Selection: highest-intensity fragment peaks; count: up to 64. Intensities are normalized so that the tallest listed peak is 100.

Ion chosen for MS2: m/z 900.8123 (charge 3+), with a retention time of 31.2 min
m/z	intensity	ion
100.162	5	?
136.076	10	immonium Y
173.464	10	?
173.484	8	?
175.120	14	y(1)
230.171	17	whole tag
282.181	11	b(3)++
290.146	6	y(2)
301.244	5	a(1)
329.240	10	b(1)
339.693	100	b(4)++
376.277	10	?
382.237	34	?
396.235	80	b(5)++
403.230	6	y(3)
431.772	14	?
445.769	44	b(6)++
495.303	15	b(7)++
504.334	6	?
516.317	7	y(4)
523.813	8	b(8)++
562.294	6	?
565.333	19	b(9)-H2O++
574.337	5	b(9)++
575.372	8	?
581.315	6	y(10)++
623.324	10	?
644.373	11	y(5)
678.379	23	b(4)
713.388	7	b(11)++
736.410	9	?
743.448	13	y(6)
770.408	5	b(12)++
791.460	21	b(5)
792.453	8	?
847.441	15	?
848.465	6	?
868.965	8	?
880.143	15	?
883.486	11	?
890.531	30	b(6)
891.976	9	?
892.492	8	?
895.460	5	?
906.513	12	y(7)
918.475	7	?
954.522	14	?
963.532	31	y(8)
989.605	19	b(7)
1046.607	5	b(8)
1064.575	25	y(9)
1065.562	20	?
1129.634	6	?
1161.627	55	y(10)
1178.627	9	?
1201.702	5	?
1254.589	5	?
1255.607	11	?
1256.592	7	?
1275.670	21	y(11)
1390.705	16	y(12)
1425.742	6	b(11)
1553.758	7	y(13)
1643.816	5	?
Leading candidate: [TMT6plex]-VPHDIVVGTYDNPTGYVQLIDR [very strong, 99%]
Modified residues: a TMT 6/10/11-plex tag on the N-terminus
Theoretical neutral mass: 2699.4122 Da
Bonds covered: 20 of 21
Peptide ends: one end was not made by the enzyme
Residues the ladder does not order: P2-H3

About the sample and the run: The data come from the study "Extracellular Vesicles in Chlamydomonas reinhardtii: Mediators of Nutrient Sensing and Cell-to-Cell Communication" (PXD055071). The sample material stems from Chlamydomonas reinhardtii. Experimental condition: material: extracellular vesicles from culture medium. Cleavage enzyme: trypsin. Spectra were recorded on Orbitrap Fusion using HCD fragmentation.